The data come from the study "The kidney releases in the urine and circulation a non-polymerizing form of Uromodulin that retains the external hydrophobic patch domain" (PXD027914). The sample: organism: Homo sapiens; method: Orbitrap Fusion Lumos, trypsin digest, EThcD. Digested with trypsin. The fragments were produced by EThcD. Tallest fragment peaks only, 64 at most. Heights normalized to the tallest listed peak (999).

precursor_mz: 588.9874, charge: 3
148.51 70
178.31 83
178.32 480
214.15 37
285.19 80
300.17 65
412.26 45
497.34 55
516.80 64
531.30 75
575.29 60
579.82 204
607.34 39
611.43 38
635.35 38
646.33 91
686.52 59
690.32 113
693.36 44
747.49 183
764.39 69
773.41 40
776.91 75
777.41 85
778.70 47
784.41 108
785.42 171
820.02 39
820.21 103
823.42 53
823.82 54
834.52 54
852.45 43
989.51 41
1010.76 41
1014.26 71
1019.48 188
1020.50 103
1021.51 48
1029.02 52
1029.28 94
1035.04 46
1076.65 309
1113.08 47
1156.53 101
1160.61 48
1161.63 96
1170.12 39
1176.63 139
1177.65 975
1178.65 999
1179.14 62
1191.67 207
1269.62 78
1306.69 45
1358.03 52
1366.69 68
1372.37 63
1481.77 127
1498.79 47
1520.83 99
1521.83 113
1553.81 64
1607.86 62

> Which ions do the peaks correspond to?
c2 214.15; c3 285.19; c5 497.34; z5 575.29; z6 690.32; c7 747.49; z14++ 776.91; z14++ isotope 777.41; c8 834.52; z9 1019.48; c10 1076.65; z10 1156.53; c11 1191.67; z11 1269.62; c12 1306.69; y12-H2O 1366.69; z13 1481.77; c14 1520.83; c14 isotope 1521.83; z14+H 1553.81; c15 1607.86

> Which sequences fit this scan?
* VPALVLHSIEDDITSR: high, 85%
* VPALVLHSLEDDITSR: very low, 10%

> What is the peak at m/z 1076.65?
Ion: c10. m/z: 1076.65. Corresponds to the first 10 residues (VPALVLHSIE), charge 1+.

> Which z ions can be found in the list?
z5, z6, z9, z10, z11, z13 and z14.

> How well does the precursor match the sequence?
The calculated m/z equals 588.9879; accordingly, the error equals -0.8 ppm.

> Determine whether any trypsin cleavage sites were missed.
It has none.